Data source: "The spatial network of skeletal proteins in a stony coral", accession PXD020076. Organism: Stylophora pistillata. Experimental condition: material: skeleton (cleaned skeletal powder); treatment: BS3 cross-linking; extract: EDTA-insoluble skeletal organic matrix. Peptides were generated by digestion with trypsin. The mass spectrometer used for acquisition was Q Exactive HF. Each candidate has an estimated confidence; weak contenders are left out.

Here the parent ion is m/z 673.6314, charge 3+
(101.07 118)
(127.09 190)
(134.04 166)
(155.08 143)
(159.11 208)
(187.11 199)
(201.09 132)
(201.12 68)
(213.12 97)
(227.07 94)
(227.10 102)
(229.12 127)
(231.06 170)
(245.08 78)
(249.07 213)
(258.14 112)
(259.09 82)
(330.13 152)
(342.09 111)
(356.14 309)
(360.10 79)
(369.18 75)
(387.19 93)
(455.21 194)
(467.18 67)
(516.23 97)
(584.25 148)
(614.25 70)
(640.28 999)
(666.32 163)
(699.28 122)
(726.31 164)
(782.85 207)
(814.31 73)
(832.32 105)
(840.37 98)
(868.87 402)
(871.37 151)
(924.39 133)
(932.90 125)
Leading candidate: GPQGDIGDP[Oxidation]GRDGDFGETGR
Conf.: speculative
Alternative assignments: none
Precursor neutral mass: 2017.872 Da
Peaks accounted for: 666.32 -> y6, 640.28 -> y12++, 726.31 -> y14++, 782.85 -> y15++, 840.37 -> y16++, 868.87 -> y17++, 932.90 -> y18++, 155.08 -> b2, 924.39 -> y18-NH3++, 127.09 -> a2, 201.12 -> DI-CO internal, 229.12 -> DI internal, 614.25 -> P[Oxidation]GRDGD internal, 101.07 -> immonium Q